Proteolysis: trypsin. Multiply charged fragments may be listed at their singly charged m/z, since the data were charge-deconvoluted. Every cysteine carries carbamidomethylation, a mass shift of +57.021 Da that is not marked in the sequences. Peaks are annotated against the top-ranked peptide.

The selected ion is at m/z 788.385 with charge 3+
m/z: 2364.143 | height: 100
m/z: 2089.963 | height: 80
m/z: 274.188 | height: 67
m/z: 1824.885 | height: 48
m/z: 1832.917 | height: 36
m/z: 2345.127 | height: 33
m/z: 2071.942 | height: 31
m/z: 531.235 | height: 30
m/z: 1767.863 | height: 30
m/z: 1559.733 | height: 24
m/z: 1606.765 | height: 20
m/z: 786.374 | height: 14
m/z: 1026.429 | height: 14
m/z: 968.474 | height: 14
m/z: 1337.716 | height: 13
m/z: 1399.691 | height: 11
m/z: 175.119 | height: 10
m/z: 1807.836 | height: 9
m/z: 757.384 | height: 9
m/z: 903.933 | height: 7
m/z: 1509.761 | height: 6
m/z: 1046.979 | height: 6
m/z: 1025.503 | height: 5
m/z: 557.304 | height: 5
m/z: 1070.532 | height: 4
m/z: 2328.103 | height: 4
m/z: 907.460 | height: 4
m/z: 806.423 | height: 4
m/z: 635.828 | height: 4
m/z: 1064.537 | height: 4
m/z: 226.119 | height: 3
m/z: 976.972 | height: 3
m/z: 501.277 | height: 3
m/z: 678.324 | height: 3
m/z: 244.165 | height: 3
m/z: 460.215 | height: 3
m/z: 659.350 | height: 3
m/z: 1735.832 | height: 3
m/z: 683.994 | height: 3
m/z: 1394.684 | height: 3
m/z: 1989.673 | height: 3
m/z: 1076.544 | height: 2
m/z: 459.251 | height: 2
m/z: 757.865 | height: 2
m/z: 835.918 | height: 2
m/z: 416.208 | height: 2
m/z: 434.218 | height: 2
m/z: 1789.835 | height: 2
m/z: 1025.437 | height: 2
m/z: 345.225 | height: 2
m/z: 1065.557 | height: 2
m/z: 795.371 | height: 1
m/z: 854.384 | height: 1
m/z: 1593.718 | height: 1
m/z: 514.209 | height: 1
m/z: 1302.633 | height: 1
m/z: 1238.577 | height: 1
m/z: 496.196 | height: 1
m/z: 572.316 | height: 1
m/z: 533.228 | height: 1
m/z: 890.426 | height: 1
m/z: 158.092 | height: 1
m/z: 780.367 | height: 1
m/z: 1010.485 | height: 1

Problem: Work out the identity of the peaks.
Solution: 175.119 [y1] | 274.188 [y2] | 557.304 [y5] | 757.384 [y7] | 1337.716 [y12] | 1509.761 [y14] | 1832.917 [y17] | 416.208 [b3] | 531.235 [b4] | 854.384 [b7] | 1026.429 [b9] | 1238.577 [b11] | 1394.684 [b12] | 1606.765 [b14] | 903.933 [b16²⁺] | 2089.963 [b19] | 158.092 [y1-NH3] | 514.209 [b4-NH3] | 795.371 [b14-NH3²⁺] | 2071.942 [b19-H2O]

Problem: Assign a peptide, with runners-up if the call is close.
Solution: QMRDPPEGDVIRPDAEPADVR [99%]

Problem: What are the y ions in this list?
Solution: y1, y2, y5, y7, y12, y14 and y17.